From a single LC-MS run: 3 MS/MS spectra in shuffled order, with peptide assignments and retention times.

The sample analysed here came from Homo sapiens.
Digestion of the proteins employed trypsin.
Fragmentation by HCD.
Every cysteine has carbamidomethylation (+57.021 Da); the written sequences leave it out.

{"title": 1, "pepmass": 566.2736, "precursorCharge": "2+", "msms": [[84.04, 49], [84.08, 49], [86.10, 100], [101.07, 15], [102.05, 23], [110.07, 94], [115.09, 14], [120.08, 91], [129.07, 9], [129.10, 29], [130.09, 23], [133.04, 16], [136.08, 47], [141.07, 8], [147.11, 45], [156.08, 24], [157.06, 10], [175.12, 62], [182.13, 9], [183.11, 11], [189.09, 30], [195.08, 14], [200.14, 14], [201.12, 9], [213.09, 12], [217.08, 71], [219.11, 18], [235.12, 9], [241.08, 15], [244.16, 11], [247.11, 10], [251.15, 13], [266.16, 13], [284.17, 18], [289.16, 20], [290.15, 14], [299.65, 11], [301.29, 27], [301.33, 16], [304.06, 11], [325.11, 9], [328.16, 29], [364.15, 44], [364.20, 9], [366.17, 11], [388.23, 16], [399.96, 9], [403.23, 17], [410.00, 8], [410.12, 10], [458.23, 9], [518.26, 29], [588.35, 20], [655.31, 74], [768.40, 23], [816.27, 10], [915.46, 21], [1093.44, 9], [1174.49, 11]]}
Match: SEFIHDIDR (0.99)
Marked peaks: [(175.12, "y1"), (290.15, "y2"), (403.23, "y3"), (518.26, "y4"), (655.31, "y5"), (328.16, "y5++"), (768.40, "y6"), (915.46, "y7"), (217.08, "b2"), (364.15, "b3"), (189.09, "a2"), (251.15, "int IH"), (84.04, "imm. E-H2O"), (86.10, "imm. L/I"), (102.05, "imm. E"), (110.07, "imm. H"), (120.08, "imm. F")]
tR = 41.8 min

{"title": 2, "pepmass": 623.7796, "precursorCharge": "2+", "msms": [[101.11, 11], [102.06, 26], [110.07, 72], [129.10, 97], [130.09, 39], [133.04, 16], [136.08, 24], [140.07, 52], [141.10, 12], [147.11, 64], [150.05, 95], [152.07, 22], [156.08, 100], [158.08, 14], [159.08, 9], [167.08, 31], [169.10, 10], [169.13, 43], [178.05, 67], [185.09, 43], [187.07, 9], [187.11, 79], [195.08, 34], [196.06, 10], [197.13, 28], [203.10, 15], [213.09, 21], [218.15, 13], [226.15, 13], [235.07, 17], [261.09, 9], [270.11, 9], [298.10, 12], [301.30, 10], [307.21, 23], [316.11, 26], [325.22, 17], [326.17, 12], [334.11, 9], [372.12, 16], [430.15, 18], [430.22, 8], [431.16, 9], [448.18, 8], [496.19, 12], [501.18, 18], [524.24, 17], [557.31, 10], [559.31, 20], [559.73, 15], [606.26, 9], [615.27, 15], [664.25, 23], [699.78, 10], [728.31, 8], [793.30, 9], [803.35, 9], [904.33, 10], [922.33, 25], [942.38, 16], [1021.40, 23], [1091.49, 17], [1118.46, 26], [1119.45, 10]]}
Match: KPVEEYANCH (0.99)
Marked peaks: [(156.08, "y1"), (316.11, "y2"), (430.15, "y3"), (501.18, "y4"), (664.25, "y5"), (793.30, "y6"), (922.33, "y7"), (1021.40, "y8"), (1118.46, "y9"), (559.73, "y9++"), (226.15, "b2"), (325.22, "b3"), (1091.49, "b9"), (298.10, "y2-H2O"), (904.33, "y7-H2O"), (307.21, "b3-H2O"), (101.11, "a1"), (615.27, "prec-NH3++"), (326.17, "int PVE"), (102.06, "imm. E"), (110.07, "imm. H"), (133.04, "imm. C(cam)"), (136.08, "imm. Y")]
tR = 21.0 min

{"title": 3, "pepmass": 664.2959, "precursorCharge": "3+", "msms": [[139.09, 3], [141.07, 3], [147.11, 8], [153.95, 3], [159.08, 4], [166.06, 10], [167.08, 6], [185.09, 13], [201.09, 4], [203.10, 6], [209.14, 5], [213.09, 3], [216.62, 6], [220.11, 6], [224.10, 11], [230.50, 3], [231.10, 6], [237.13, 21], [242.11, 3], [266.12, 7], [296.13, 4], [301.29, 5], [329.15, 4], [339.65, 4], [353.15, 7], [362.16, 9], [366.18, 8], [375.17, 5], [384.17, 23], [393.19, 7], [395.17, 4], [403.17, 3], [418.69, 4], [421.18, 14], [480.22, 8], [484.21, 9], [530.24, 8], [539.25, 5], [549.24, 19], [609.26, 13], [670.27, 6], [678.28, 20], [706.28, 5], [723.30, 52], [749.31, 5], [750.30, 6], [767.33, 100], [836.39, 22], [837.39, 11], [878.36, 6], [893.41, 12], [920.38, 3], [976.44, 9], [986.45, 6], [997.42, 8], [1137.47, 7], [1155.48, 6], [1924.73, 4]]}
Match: VHENENIGTTEPGEHQEA (0.99)
Marked peaks: [(484.21, "y4"), (670.27, "y6"), (767.33, "y7"), (384.17, "y7++"), (997.42, "y9"), (1155.48, "y11"), (237.13, "b2"), (366.18, "b3"), (480.22, "b4"), (609.26, "b5"), (723.30, "b6"), (362.16, "b6++"), (836.39, "b7"), (893.41, "b8"), (201.09, "y2-H2O"), (329.15, "y3-H2O"), (749.31, "y7-H2O"), (750.30, "y7-NH3"), (878.36, "y8-H2O"), (1137.47, "y11-H2O"), (296.13, "b5-H2O++"), (706.28, "b6-NH3"), (353.15, "b6-H2O++"), (976.44, "b9-H2O"), (539.25, "b10-H2O++"), (209.14, "a2"), (141.07, "int GT-H2O"), (159.08, "int GT"), (185.09, "int TT-H2O"), (203.10, "int TT"), (213.09, "int TE-H2O"), (231.10, "int TE"), (266.12, "int HQ"), (395.17, "int EHQ"), (421.18, "int PGEH"), (549.24, "int PGEHQ"), (678.28, "int PGEHQE")]
tR = 25.5 min